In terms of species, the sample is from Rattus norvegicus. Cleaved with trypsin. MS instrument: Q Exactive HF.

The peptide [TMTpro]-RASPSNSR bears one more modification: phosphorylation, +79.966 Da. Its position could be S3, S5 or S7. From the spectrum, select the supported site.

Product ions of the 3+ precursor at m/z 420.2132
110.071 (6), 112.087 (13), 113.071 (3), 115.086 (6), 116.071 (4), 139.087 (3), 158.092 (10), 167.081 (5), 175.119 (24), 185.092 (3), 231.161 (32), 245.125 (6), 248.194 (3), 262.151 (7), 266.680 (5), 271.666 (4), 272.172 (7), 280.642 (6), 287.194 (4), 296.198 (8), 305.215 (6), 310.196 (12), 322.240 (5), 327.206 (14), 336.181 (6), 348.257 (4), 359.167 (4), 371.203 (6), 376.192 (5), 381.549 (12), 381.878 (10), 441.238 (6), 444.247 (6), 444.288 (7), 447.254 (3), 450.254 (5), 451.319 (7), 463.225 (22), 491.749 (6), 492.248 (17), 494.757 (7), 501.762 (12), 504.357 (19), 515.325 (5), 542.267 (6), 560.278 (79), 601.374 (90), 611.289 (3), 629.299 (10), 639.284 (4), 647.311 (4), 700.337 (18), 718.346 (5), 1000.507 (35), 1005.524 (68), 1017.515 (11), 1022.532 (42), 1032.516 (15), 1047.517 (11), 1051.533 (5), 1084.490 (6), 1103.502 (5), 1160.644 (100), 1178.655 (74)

The modified site is S3, giving [TMTpro]-RAS[Phospho]PSNSR. y5++ at 280.642, y4 at 463.225 and y5 at 560.278 can be explained by S3 but not by S5. Compatible with y2 at 262.151, y4 at 463.225 and y5 at 560.278: S3. Not compatible: S7.

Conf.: 99%
Peak annotations: 112.09 immonium R-NH3, 158.09 y1-NH3, 175.12 y1, 231.16 b1++, 245.13 y2-NH3, 262.15 y2, 266.68 b2++, 280.64 y5++, 305.22 intact tag, 359.17 y3-NH3, 376.19 y3, 450.25 b6-H3PO4++, 463.23 y4, 504.36 a2, 515.33 b2-NH3, 542.27 y5-H2O, 560.28 y5, 601.37 b3-H3PO4, 629.30 y6-H3PO4, 700.34 y7-H3PO4